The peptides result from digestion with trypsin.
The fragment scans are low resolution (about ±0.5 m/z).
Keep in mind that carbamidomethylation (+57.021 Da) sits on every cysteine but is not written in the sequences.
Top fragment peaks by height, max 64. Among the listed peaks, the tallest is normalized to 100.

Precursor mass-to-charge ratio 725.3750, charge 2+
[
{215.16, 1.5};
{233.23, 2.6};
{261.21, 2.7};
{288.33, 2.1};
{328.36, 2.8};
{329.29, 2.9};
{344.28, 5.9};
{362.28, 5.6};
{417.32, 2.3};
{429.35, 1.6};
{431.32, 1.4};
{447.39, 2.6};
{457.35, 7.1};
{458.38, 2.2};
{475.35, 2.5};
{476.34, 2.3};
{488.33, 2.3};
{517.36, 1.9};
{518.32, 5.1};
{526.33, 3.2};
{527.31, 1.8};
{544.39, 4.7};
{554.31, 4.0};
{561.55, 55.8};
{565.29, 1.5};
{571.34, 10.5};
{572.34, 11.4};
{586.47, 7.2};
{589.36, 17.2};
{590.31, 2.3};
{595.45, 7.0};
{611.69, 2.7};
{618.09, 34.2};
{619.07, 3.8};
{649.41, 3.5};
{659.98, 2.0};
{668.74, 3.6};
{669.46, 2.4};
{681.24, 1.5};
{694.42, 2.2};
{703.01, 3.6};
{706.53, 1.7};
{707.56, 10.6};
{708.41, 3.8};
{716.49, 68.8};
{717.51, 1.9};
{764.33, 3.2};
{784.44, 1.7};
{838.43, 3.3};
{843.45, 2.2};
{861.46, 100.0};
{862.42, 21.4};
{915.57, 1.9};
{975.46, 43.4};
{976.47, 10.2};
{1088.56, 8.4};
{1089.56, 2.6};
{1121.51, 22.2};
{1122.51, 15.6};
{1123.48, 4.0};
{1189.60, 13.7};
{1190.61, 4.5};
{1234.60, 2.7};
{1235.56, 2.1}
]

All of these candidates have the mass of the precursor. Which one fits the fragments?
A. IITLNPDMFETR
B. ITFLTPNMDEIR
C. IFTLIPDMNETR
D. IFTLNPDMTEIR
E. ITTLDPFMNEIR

It's D: IFTLNPDMTEIR. Matched b and y ions: 4 for A, 12 for B, 12 for C, 18 for D and 8 for E.

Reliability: very high, 99%
Identified fragments: 233.23 [a2] | 261.21 [b2] | 288.33 [y2] | 344.28 [b3-H2O] | 362.28 [b3] | 417.32 [y3] | 447.39 [a4] | 457.35 [b4-H2O] | 458.38 [b4-H2O isotope] | 475.35 [b4] | 488.33 [y8++] | 518.32 [y4] | 571.34 [b5-H2O] | 572.34 [b5-NH3] | 589.36 [b5] | 590.31 [b5 isotope] | 595.45 [y10++] | 649.41 [y5] | 669.46 [b6-NH3] | 716.49 [prec-H2O++] | 764.33 [y6] | 784.44 [b7-NH3] | 843.45 [y7-H2O] | 861.46 [y7] | 862.42 [y7 isotope] | 975.46 [y8] | 976.47 [y8 isotope] | 1088.56 [y9] | 1089.56 [y9 isotope] | 1189.60 [y10] | 1190.61 [y10 isotope]